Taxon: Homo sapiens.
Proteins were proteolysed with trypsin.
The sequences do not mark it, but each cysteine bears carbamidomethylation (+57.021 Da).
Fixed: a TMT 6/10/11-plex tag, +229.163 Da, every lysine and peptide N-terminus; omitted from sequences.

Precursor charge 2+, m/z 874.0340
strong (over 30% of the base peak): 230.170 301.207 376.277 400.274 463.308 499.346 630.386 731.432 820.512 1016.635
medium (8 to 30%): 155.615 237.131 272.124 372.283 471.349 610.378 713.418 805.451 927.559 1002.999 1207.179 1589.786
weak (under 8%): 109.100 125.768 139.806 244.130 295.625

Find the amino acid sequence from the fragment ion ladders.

In neutral form, the 2+ precursor at m/z 874.0340 has a mass of 1746.053 Da.

y series from the C-terminal end, starting value H2O + H+ (19.018):
y1 376.277: +357.259 = K(+229.16)
y2 463.308: +87.031 = S
y3 610.378: +147.070 = F
y5 820.512: +210.134 = maybe L/I + P; order not shown
y7 1016.635: +196.123 = maybe P + V; order not shown
Last y -> MH+ (whole peptide): 730.43 = a gap (residues unknown)

Starting from a proton (1.007), the b series reads from the N-terminus:
b1 301.207: +300.200 = A with the terminal +229.16
b2 400.274: +99.067 = V
b3 499.346: +99.072 = V
b4 630.386: +131.040 = M
b5 731.432: +101.046 = T
b7 927.559: +196.127 = maybe P + V; order not shown

Partial sequence: AVVMT(196.127 Da)(210.134 Da)FSK.

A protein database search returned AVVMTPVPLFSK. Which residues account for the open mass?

PV weighs 196.121, for the gap of 196.127.
PL weighs 210.137, for the gap of 210.134.
The whole peptide comes to 1746.052 Da, against 1746.053 measured.

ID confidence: secure, 99%
Explained peaks:
376.277 y1
463.308 y2
610.378 y3
820.512 y5
1016.635 y7
301.207 b1
400.274 b2
499.346 b3
630.386 b4
731.432 b5
927.559 b7
713.418 b5-H2O
372.283 a2
471.349 a3
230.170 tag ion